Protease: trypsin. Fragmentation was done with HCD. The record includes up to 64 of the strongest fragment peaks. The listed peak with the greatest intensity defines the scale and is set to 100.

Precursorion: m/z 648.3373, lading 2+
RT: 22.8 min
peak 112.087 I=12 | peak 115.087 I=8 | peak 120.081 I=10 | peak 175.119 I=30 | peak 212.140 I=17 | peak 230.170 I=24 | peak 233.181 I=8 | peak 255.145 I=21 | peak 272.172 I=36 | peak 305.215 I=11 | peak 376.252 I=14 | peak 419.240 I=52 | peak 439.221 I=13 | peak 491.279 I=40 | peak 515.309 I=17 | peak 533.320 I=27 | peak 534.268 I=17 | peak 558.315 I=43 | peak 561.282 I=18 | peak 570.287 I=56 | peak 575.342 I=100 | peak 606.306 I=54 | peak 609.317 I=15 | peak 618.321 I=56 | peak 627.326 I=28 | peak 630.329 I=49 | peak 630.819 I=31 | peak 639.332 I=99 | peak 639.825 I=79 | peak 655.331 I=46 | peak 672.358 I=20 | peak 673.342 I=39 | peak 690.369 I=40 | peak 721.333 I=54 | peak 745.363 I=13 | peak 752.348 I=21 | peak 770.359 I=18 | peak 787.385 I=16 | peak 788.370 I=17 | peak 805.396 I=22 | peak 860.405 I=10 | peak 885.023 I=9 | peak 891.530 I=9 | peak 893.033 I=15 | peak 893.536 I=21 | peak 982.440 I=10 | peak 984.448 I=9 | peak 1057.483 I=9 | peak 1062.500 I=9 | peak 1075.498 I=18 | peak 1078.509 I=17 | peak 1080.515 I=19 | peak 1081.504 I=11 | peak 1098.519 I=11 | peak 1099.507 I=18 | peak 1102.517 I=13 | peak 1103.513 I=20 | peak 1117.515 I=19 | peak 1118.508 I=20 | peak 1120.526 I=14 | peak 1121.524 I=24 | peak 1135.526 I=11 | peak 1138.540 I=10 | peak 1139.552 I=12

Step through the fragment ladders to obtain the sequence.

Neutral precursor mass: 1294.660 Da, from m/z 648.3373 at charge 2+.

The y-ion series, read from the C-terminus, with a start of 19.018 (water plus a proton):
y1 175.119: +156.101 = R
y2 272.172: +97.053 = P
y3 419.240: +147.068 = F
y4 575.342: +156.102 = R
y5 690.369: +115.027 = D
y6 805.396: +115.027 = D
Gap from the last y ion to MH+: 490.27 = maybe W, or A + D, or E + G, after taking off the terminal +304.21; order not shown

From a start of one proton (1.007), the b ions read from the N-terminal end:
b1 376.252: +375.245 = A with the terminal +304.21
b2 491.279: +115.027 = D
b3 606.306: +115.027 = D
b4 721.333: +115.027 = D

Result: (tmtpro)-ADDDRFPR, 1294.659 Da (calculated).

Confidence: 0.99
Peaks accounted for:
175.119,y1
272.172,y2
419.240,y3
575.342,y4
690.369,y5
805.396,y6
376.252,b1
491.279,b2
606.306,b3
721.333,b4
439.221,b5²⁺
561.282,b7²⁺
255.145,y2-NH3
558.315,y4-NH3
672.358,y5-H2O
673.342,y5-NH3
787.385,y6-H2O
788.370,y6-NH3
860.405,b5-NH3
639.332,prec-H2O²⁺
639.825,prec-NH3²⁺
112.087,Imm-R-NH3
120.081,Imm-F
305.215,tag ion